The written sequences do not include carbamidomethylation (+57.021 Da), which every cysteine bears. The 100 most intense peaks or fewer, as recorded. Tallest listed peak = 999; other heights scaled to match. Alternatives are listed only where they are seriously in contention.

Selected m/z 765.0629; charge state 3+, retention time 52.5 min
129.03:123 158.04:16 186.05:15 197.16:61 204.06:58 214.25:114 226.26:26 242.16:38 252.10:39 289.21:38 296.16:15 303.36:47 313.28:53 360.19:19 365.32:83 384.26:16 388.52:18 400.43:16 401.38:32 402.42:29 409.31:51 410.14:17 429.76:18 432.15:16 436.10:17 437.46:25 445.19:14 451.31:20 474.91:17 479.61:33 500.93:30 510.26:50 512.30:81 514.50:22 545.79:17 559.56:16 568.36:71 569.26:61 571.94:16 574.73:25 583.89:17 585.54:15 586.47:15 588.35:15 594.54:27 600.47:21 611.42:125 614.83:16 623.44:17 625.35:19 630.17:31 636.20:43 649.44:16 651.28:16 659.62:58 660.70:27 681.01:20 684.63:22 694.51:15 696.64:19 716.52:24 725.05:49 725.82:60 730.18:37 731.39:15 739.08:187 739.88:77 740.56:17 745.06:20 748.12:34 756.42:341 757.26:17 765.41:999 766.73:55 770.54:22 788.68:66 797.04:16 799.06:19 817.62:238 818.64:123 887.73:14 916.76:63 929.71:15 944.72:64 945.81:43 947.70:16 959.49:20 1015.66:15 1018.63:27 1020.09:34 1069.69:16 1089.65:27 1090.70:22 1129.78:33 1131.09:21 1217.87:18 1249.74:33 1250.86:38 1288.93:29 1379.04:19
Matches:
- RFEATLTGAAACKVPAPDYVR (prob. 95%)
Error: -0.7 ppm | Matched intensity: 22% | Neutral mass: 2292.167 Da
Interpreted peaks: 649.44: y_5, 817.62: y_7 +PA, 409.31: y_7++, 788.68: y_15++, 303.36: b_5++, 1018.63: b_10, 510.26: b_10++, 1089.65: b_11 +A, 1249.74: b_12 +C, 625.35: b_12++, 739.08: b_14++ +KV, 158.04: y_1-NH3, 588.35: b_5-NH3, 500.93: b_10-H2O++, 129.03: a_1, 818.64: y_7 13C, 1090.70: b_11 13C

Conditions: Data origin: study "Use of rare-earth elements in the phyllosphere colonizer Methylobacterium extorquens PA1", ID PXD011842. Sample origin: Methylorubrum extorquens PA1. The protease here was trypsin. Instrument used: Orbitrap Fusion. Fragmentation used: HCD. MS2 resolution: low (0.5 m/z tolerance).